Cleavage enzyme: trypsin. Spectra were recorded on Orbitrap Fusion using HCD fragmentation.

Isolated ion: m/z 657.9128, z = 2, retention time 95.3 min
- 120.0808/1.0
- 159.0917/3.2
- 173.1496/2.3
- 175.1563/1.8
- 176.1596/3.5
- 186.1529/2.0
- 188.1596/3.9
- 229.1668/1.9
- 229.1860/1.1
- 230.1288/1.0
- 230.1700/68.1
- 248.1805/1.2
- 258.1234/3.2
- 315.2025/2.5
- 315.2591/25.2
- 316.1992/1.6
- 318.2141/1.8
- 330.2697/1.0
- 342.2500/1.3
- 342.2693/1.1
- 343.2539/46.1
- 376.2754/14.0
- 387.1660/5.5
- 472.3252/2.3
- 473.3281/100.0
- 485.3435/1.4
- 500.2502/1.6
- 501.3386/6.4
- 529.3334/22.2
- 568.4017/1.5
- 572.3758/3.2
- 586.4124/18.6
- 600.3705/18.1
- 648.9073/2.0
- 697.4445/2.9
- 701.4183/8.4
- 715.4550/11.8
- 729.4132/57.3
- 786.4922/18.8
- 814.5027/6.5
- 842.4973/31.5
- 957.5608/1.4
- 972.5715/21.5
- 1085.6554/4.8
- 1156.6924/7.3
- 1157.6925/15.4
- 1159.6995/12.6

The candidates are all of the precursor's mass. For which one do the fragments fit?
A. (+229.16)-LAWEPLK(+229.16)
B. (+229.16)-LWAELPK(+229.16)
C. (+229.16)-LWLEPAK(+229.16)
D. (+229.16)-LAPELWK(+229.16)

Answer: B
Matched b and y ions by option: 7 for A, 11 for B, 5 for C and 3 for D.

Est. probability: 0.99
Identified fragments:
473.3281,y(2)
230.1700,cleaved tag
729.4132,b(4)
343.2539,b(1)
842.4973,b(5)
315.2591,a(1)
529.3334,b(2)
972.5715,y(6)
786.4922,y(5)
586.4124,y(3)
600.3705,b(3)
376.2754,y(1)
715.4550,y(4)
701.4183,a(4)
814.5027,a(5)
501.3386,a(2)
387.1660,internal-WAE
258.1234,internal-WA
159.0917,Imm-W
572.3758,a(3)
697.4445,y(4)-H2O
648.9073,p-H2O++
500.2502,internal-WAEL
568.4017,y(3)-H2O
230.1288,internal-WA-CO